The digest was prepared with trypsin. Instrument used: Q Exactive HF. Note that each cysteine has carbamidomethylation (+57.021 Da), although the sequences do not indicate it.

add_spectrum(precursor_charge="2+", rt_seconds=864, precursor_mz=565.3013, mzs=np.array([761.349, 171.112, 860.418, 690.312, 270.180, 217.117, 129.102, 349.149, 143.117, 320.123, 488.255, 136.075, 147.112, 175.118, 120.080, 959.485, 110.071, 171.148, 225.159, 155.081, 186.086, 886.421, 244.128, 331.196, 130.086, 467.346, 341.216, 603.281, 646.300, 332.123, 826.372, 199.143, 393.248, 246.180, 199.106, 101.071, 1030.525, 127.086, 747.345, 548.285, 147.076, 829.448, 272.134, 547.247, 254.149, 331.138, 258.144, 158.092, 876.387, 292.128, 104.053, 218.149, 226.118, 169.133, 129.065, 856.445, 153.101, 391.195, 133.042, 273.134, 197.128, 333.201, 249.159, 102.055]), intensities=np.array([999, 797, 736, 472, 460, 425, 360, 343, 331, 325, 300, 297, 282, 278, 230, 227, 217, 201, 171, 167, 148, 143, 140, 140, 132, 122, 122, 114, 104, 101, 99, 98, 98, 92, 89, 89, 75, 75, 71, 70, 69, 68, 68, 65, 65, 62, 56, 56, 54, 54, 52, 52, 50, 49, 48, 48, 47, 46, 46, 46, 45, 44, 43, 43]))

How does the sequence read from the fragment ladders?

The precursor ion at m/z 565.3013 carries charge 2+, so its neutral mass is 1128.588 Da.

y ladder as read from the C-terminus, with water plus a proton (19.018) as the base:
y1 175.118: +156.100 = R
y? 488.255: +313.137 = an unresolved gap
y? 603.281: +115.026 = D
y? 690.312: +87.031 = S
y? 761.349: +71.037 = A
y? 860.418: +99.069 = V
y? 959.485: +99.067 = V
y? 1030.525: +71.040 = A
What is left from the last y ion to MH+: 99.07 = V

b ions: N-terminus first, starting mass one proton (1.007):
b2 171.112: +170.105 = possibly A + V, or G + L/I
b3 270.180: +99.068 = V

Putting the steps together: VAVVASD[313.137]R. This is not a full sequence.

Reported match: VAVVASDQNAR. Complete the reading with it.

QNA weighs 313.139, for the gap of 313.137.
Its calculated mass is 1128.589 Da, and the precursor gives 1128.588.

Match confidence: 0.99
Matched peaks: [(101.071, "immonium Q"), (143.117, "a(2)"), (153.101, "b(2)-H2O"), (158.092, "y(1)-NH3"), (171.112, "b(2)"), (171.148, "VV-CO internal"), (175.118, "y(1)"), (186.086, "NA internal"), (199.143, "VV internal"), (258.144, "VAS internal"), (270.180, "b(3)"), (341.216, "AVVA internal"), (488.255, "y(4)"), (603.281, "y(5)"), (690.312, "y(6)"), (761.349, "y(7)"), (860.418, "y(8)"), (959.485, "y(9)"), (1030.525, "y(10)")]